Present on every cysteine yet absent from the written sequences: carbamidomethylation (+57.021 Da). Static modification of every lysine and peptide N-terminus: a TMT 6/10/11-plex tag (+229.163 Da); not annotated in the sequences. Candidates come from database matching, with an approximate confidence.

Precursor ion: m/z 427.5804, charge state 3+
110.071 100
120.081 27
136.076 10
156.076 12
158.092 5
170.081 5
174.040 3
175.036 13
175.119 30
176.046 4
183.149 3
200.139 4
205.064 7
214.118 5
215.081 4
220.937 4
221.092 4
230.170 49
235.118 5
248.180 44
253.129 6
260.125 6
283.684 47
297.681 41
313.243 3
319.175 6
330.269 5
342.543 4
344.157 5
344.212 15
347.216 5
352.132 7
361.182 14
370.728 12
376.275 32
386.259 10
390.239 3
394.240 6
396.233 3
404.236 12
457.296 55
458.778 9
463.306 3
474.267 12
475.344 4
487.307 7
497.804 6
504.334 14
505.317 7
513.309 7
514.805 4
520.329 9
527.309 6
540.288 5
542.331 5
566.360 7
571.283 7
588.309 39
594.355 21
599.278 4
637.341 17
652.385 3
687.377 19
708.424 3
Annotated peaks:
ion	m/z
y1 +R	175.119
y3 +GE	361.182
y4 +I	474.267
y5 +N	588.309
y6 +V	687.377
b1 +N	344.212
b2 +L	457.296
b3 +H	594.355
b3++	297.681
b4++ +V	347.216
b5++ +N	404.236
y1-NH3	158.092
y3-NH3	344.157
y5-NH3	571.283
a3	566.360
internal VN	214.118
immonium H	110.071
intact tag	230.170
Peptide: NLHVNIGER - 99%
Theoretical neutral mass: 1279.7200 Da; Precursor error: -0.5 ppm; Intensity explained: 52%; Cleavages seen: 7 of 8; Protein match: ABC transporter ATP-binding protein (DQK91_11760, A0A6P1ZJG6)

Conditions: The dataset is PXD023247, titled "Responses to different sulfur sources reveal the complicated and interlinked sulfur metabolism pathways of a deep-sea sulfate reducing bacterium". The sample is from Oceanidesulfovibrio marinus. Sample details: run type: fraction series; strain: CS1; material: cells. Proteolysis: trypsin. Instrument = Q Exactive Plus; fragmentation = HCD.